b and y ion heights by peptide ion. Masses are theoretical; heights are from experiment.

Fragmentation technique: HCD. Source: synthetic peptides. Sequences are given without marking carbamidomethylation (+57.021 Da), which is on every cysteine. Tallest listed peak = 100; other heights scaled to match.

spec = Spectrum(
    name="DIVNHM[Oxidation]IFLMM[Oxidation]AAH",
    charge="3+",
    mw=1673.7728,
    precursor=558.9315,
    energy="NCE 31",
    ions=[(156.077, 100, "y_1"), (227.114, 18, "y_2"), (229.118, 36, "b_2"), (288.617, 4, "y_5^2"), (298.151, 12, "y_3"), (345.159, 3, "y_6^2"), (363.666, 5, "b_6^2"), (420.208, 3, "b_7^2"), (445.186, 19, "y_4"), (576.227, 35, "y_5"), (579.289, 4, "b_5"), (617.282, 12, "y_10^2"), (674.304, 9, "y_11^2"), (689.311, 32, "y_6"), (723.838, 18, "y_12^2"), (724.840, 9, "b_12^2"), (726.324, 20, "b_6"), (836.379, 15, "y_7"), (839.408, 28, "b_7"), (986.476, 13, "b_8"), (1099.560, 6, "b_9")]
)

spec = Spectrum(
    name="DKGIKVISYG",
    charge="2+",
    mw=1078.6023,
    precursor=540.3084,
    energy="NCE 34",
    ions=[(239.103, 100, "y_2"), (244.129, 29, "b_2"), (301.151, 13, "b_3"), (326.135, 24, "y_3"), (377.745, 3, "b_7^2"), (414.235, 27, "b_4"), (421.261, 4, "b_8^2"), (439.219, 5, "y_4"), (482.795, 18, "y_9^2"), (502.792, 8, "b_9^2"), (538.287, 3, "y_5"), (542.330, 14, "b_5"), (641.398, 25, "b_6"), (666.382, 20, "y_6"), (754.482, 36, "b_7"), (779.466, 8, "y_7"), (836.488, 38, "y_8"), (841.514, 53, "b_8"), (1004.578, 2, "b_9")]
)

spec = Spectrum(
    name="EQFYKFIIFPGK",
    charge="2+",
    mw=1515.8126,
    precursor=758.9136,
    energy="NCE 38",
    ions=[(147.113, 17, "y_1"), (204.134, 38, "y_2"), (258.108, 28, "b_2"), (301.187, 100, "y_3"), (405.177, 12, "b_3"), (448.255, 20, "y_4"), (561.340, 3, "y_5"), (568.240, 1, "b_4"), (674.424, 2, "y_6"), (696.335, 1, "b_5"), (821.492, 3, "y_7"), (843.404, 6, "b_6"), (949.587, 2, "y_8"), (956.488, 3, "b_7")]
)

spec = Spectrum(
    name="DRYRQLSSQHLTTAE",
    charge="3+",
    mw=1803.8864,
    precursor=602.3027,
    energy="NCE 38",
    ions=[(148.060, 20, "y_1"), (219.098, 16, "y_2"), (272.135, 2, "b_2"), (296.154, 3, "b_4^2"), (320.145, 2, "y_3"), (360.183, 1, "b_5^2"), (460.241, 1, "b_7^2"), (503.757, 7, "b_8^2"), (567.786, 100, "b_9^2"), (591.300, 1, "b_4"), (636.316, 84, "b_10^2"), (692.858, 7, "b_11^2"), (743.381, 2, "b_12^2"), (1134.565, 3, "b_9")]
)

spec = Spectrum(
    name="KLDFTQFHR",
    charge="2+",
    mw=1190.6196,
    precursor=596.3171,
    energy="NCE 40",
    ions=[(175.119, 100, "y_1"), (242.186, 14, "b_2"), (312.178, 14, "y_2"), (357.213, 7, "b_3"), (459.246, 16, "y_3"), (587.305, 18, "y_4"), (688.353, 27, "y_5"), (835.421, 59, "y_6"), (950.448, 68, "y_7"), (1063.532, 39, "y_8")]
)

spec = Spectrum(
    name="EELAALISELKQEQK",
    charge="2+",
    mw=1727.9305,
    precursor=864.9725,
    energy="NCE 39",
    ions=[(147.113, 10, "y_1"), (259.092, 100, "b_2"), (275.171, 9, "y_2"), (372.177, 40, "b_3"), (404.214, 6, "y_3"), (443.214, 14, "b_4"), (495.267, 3, "y_8^2"), (514.251, 36, "b_5"), (532.273, 23, "y_4"), (551.809, 2, "y_9^2"), (599.340, 4, "b_11^2"), (627.335, 10, "b_6"), (660.367, 28, "y_5"), (773.452, 16, "y_6"), (902.494, 7, "y_7"), (956.494, 3, "b_9"), (989.526, 30, "y_8"), (1069.578, 1, "b_10"), (1102.610, 18, "y_9"), (1197.672, 1, "b_11"), (1215.694, 9, "y_10"), (1286.731, 7, "y_11"), (1357.769, 4, "y_12")]
)

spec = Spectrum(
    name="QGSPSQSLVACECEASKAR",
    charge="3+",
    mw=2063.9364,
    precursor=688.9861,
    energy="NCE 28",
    ions=[(175.119, 7, "y_1"), (186.087, 24, "b_2"), (246.156, 5, "y_2"), (273.119, 28, "b_3"), (374.251, 2, "y_3"), (411.200, 8, "y_7^2"), (457.204, 2, "b_5"), (461.283, 6, "y_4"), (475.722, 2, "y_8^2"), (532.320, 9, "y_5"), (555.737, 15, "y_9^2"), (591.255, 45, "y_10^2"), (640.790, 39, "y_11^2"), (661.363, 7, "y_6"), (672.295, 6, "b_7"), (697.332, 24, "y_12^2"), (740.848, 76, "y_13^2"), (785.379, 2, "b_8"), (804.877, 30, "y_14^2"), (821.393, 14, "y_7"), (848.393, 34, "y_15^2"), (896.919, 100, "y_16^2"), (940.435, 23, "y_17^2"), (950.436, 13, "y_8"), (968.946, 14, "y_18^2"), (1110.467, 12, "y_9"), (1181.504, 18, "y_10"), (1280.572, 6, "y_11")]
)

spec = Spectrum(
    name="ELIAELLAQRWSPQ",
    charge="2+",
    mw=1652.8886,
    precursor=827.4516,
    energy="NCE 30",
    ions=[(147.076, 24, "y_1"), (243.134, 20, "b_2"), (244.129, 100, "y_2"), (331.161, 15, "y_3"), (356.218, 10, "b_3"), (427.255, 7, "b_4"), (556.298, 11, "b_5"), (669.382, 9, "b_6"), (673.342, 8, "y_5"), (782.466, 3, "b_7"), (801.400, 19, "y_6"), (872.437, 34, "y_7"), (985.521, 26, "y_8"), (1098.605, 16, "y_9"), (1137.663, 10, "b_10"), (1227.648, 12, "y_10"), (1298.685, 18, "y_11"), (1323.742, 6, "b_11"), (1410.774, 41, "b_12"), (1411.769, 25, "y_12")]
)

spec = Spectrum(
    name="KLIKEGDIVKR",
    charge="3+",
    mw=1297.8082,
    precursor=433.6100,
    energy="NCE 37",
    ions=[(175.119, 45, "y_1"), (201.645, 3, "y_3^2"), (242.186, 13, "b_2"), (258.187, 4, "y_4^2"), (303.214, 25, "y_2"), (344.211, 3, "y_6^2"), (355.270, 6, "b_3"), (392.732, 1, "b_7^2"), (402.282, 45, "y_3"), (408.732, 3, "y_7^2"), (472.780, 39, "y_8^2"), (515.366, 42, "y_4"), (529.322, 7, "y_9^2"), (585.864, 4, "y_10^2"), (630.393, 12, "y_5"), (687.415, 61, "y_6"), (784.456, 4, "b_7"), (816.457, 100, "y_7"), (944.552, 41, "y_8"), (1057.636, 3, "y_9")]
)

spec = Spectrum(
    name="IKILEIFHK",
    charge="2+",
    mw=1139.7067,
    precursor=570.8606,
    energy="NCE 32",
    ions=[(147.113, 12, "y_1"), (242.186, 47, "b_2"), (284.172, 32, "y_2"), (355.270, 29, "b_3"), (431.240, 22, "y_3"), (450.271, 4, "y_7^2"), (468.354, 3, "b_4"), (514.319, 45, "y_8^2"), (544.324, 15, "y_4"), (597.397, 4, "b_5"), (673.367, 22, "y_5"), (710.481, 3, "b_6"), (786.451, 60, "y_6"), (857.549, 3, "b_7"), (899.535, 100, "y_7"), (994.608, 2, "b_8"), (1027.630, 6, "y_8")]
)

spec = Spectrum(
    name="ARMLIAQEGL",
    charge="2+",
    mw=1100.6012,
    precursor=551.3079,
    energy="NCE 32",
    ions=[(132.102, 55, "y_1"), (189.123, 55, "y_2"), (228.146, 6, "b_2"), (293.181, 3, "b_5^2"), (318.166, 9, "y_3"), (328.699, 10, "b_6^2"), (359.186, 4, "b_3"), (392.729, 4, "b_7^2"), (446.225, 3, "y_4"), (457.250, 5, "b_8^2"), (472.270, 34, "b_4"), (517.262, 2, "y_5"), (585.354, 98, "b_5"), (656.391, 85, "b_6"), (784.450, 100, "b_7"), (874.470, 22, "y_8"), (913.492, 57, "b_8"), (970.514, 42, "b_9")]
)

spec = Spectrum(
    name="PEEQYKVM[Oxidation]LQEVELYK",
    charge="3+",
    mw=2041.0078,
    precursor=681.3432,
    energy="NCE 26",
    ions=[(147.113, 13, "y_1"), (227.103, 44, "b_2"), (310.176, 16, "y_2"), (356.145, 14, "b_3"), (423.260, 11, "y_3"), (437.719, 5, "b_7^2"), (454.740, 2, "y_7^2"), (484.204, 10, "b_4"), (511.237, 4, "b_8^2"), (552.303, 5, "y_4"), (567.779, 4, "b_9^2"), (584.800, 1, "y_9^2"), (631.808, 5, "b_10^2"), (634.334, 2, "y_10^2"), (647.267, 12, "b_5"), (651.371, 10, "y_5"), (696.329, 8, "b_11^2"), (698.381, 11, "y_11^2"), (745.863, 6, "b_12^2"), (775.362, 5, "b_6"), (779.913, 19, "y_12^2"), (780.414, 31, "y_6"), (810.385, 19, "b_13^2"), (843.942, 18, "y_13^2"), (866.927, 8, "b_14^2"), (874.430, 3, "b_7"), (908.472, 100, "y_7"), (948.458, 2, "b_15^2"), (972.985, 54, "y_15^2"), (1021.556, 14, "y_8"), (1134.550, 2, "b_9"), (1168.592, 7, "y_9"), (1267.660, 4, "y_10")]
)

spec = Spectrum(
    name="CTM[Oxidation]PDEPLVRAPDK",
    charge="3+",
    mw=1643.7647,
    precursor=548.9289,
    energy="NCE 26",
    ions=[(147.113, 6, "y_1"), (262.086, 17, "b_2"), (359.193, 1, "y_3"), (409.121, 16, "b_3"), (448.272, 14, "y_8^2"), (512.793, 13, "y_9^2"), (570.306, 4, "y_10^2"), (586.331, 3, "y_5"), (618.833, 100, "y_11^2"), (621.201, 2, "b_5"), (685.399, 4, "y_6"), (692.350, 37, "y_12^2"), (742.874, 5, "y_13^2"), (749.837, 2, "b_13^2"), (798.483, 1, "y_7"), (895.536, 8, "y_8"), (1024.579, 2, "y_9")]
)

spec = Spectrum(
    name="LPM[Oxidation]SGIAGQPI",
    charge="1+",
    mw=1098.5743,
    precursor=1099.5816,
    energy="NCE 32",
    ions=[(132.102, 4, "y_1"), (211.144, 9, "b_2"), (229.155, 34, "y_2"), (358.180, 6, "b_3"), (445.212, 10, "b_4"), (502.233, 100, "b_5"), (615.317, 49, "b_6"), (686.354, 27, "b_7"), (743.376, 12, "b_8"), (871.434, 49, "b_9"), (986.498, 8, "y_10")]
)